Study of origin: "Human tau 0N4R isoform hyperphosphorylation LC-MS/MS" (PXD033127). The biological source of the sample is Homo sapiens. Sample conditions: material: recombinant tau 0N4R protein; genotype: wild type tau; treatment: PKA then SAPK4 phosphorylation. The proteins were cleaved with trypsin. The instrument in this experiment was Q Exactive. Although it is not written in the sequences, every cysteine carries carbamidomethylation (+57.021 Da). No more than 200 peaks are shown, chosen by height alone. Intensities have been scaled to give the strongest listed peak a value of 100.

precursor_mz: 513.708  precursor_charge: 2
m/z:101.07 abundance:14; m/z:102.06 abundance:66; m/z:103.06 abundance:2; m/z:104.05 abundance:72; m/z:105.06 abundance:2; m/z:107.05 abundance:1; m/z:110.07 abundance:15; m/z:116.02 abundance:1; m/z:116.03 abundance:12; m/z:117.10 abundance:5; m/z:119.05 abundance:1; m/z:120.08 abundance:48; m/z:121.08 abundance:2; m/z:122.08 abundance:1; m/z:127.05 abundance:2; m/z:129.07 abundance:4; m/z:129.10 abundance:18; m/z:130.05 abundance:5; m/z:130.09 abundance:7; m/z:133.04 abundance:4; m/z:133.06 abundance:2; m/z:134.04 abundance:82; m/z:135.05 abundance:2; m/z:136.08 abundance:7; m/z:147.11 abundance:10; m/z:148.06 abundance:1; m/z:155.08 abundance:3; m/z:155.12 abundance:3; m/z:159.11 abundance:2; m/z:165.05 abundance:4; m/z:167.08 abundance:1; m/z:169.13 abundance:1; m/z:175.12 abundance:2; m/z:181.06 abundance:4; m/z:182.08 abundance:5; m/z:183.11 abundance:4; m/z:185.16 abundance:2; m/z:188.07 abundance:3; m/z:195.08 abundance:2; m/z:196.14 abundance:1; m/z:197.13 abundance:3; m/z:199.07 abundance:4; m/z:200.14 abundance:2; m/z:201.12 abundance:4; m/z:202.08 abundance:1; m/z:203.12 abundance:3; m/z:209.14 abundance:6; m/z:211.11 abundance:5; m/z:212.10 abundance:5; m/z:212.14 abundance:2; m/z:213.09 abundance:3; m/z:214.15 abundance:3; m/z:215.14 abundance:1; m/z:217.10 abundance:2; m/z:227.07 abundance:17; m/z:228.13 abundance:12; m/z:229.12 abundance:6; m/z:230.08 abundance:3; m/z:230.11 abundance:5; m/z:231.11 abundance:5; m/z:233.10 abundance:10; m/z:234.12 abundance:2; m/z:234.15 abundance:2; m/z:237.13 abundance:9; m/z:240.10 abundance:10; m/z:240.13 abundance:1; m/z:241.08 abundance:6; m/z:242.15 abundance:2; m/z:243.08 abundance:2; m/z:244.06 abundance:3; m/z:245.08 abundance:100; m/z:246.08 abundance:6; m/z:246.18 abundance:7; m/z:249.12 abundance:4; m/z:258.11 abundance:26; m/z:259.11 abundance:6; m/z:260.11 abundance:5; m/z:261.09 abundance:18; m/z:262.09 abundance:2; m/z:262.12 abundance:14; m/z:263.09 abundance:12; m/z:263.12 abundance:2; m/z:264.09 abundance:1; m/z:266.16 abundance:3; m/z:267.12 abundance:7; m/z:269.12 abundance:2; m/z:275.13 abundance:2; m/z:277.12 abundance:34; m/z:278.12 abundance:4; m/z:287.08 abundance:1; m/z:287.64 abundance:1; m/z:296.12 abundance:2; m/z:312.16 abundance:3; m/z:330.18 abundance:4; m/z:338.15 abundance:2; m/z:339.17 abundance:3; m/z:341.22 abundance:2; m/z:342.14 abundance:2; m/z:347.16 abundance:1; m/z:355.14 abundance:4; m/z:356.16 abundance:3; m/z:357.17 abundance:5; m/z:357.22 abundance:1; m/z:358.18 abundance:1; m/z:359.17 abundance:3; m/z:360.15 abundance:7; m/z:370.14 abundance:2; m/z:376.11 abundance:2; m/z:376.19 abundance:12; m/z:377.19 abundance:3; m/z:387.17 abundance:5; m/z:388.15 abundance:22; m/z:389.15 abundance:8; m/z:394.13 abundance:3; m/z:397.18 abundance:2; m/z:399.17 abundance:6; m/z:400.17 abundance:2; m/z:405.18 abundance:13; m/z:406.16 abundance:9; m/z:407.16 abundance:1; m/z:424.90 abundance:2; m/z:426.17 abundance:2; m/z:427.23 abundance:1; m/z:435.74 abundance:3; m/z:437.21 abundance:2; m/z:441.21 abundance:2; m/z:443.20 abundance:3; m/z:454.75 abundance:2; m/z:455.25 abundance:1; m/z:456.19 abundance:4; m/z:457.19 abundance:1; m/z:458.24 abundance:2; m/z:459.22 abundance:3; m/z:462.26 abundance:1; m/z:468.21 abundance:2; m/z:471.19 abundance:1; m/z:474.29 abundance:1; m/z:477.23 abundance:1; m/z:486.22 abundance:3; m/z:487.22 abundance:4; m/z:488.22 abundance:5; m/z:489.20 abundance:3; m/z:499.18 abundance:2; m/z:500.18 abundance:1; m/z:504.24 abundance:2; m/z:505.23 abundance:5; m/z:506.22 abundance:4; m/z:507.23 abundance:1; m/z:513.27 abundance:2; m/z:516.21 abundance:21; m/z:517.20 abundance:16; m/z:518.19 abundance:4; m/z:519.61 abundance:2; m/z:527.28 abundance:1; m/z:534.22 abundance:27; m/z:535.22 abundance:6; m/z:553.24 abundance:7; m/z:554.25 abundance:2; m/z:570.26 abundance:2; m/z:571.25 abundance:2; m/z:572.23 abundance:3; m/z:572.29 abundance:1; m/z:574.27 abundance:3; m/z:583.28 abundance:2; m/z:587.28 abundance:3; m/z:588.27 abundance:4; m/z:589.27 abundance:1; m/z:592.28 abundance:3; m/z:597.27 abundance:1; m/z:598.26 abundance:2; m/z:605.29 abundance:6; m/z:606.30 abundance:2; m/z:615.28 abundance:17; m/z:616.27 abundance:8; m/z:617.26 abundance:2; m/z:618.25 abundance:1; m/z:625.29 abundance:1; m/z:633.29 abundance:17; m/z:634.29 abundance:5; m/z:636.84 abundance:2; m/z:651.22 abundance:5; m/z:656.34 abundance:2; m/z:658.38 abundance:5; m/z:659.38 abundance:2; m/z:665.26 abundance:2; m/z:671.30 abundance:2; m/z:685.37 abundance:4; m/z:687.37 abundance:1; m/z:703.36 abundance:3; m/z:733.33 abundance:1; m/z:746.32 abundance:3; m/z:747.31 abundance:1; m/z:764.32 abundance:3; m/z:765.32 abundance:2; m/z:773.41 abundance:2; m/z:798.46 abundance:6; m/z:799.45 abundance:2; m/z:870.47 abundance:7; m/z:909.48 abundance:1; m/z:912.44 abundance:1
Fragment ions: y1 = 134.04 | y2 = 263.09 | y3 = 394.13 | b2 = 258.11 | b3 = 405.18 | b4 = 534.22 | b5 = 633.29 | b6 = 764.32 | y1-H2O = 116.03 | y2-H2O = 245.08 | y3-H2O = 376.11 | b2-H2O = 240.10 | b2-NH3 = 241.08 | b3-H2O = 387.17 | b3-NH3 = 388.15 | b4-H2O = 516.21 | b4-NH3 = 517.20 | b5-H2O = 615.28 | b6-H2O = 746.32 | a1 = 101.07 | a2 = 230.11 | a4 = 506.22 | a5 = 605.29 | int. EV-CO = 201.12 | int. VM-CO = 203.12 | int. EV-H2O = 211.11 | int. EV = 229.12 | int. VM = 231.11 | int. ME-CO = 233.10 | int. ME-H2O = 243.08 | int. EF-CO = 249.12 | int. EF-H2O = 259.11 | int. ME = 261.09 | int. EF = 277.12 | int. FEV-H2O = 358.18 | int. FEV = 376.19 | int. EFE = 406.16 | int. EVME = 489.20 | int. EFEV = 505.23 | immonium E = 102.06 | immonium M = 104.05 | immonium F = 120.08 | immonium E iso1 = 103.06 | immonium M iso1 = 105.06 | immonium F iso1 = 121.08 | y1 iso1 = 135.05 | y2-H2O iso1 = 246.08 | int. ME iso1 = 262.09 | y2 iso1 = 264.09 | int. EF iso1 = 278.12 | int. FEV iso1 = 377.19 | b3-NH3 iso1 = 389.15 | int. EFE iso1 = 407.16 | a4 iso1 = 507.23 | b4-NH3 iso1 = 518.19 | b4 iso1 = 535.22 | a5 iso1 = 606.30 | b5 iso1 = 634.29 | b6 iso1 = 765.32
Putative peptide: QEFEVMED
ID confidence: firm
PTMs: none; Bond coverage: 6 of 7; Species: Homo sapiens; Measured neutral mass: 1025.401 Da; Peptide ends: one end was not made by the enzyme; Stretches of unproven order: Q1-E2